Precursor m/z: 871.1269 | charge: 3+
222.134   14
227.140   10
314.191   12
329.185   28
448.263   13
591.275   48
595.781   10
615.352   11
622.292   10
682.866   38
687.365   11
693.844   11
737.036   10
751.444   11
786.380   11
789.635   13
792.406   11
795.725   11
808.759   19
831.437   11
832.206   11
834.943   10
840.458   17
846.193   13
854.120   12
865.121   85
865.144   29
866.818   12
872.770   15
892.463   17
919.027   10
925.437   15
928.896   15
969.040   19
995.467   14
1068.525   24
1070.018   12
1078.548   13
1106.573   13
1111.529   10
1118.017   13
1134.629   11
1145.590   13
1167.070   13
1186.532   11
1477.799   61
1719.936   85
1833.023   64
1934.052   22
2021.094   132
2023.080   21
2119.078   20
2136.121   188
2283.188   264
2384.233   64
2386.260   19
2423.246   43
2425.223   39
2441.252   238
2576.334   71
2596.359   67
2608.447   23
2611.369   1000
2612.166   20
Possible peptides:
1) GLGTFDSTIEIIFQNLKTELESR (prob. 90%)
Formula: C116H187N29O39; Calculated monoisotopic mass: 2610.3541 Da; Precursor error: +1.8 ppm; Matched intensity: 75%; Backbone bonds with an ion: 10 of 22; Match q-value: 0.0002; Measured neutral mass: 2610.359 Da
Assignments:
329.185,b4
591.275,b6
682.866,y11++
865.121,precursor-H2O+++
1477.799,y12
1719.936,y14
1833.023,y15
1934.052,y16
2021.094,y17
2119.078,y18-NH3
2136.121,y18
2283.188,y19
2384.233,y20
2423.246,y21-H2O
2441.252,y21
2611.369,precursor

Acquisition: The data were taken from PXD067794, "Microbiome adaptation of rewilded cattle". Species sampled: Bos taurus. The proteins underwent trypsin digestion. Data were collected on timsTOF Pro.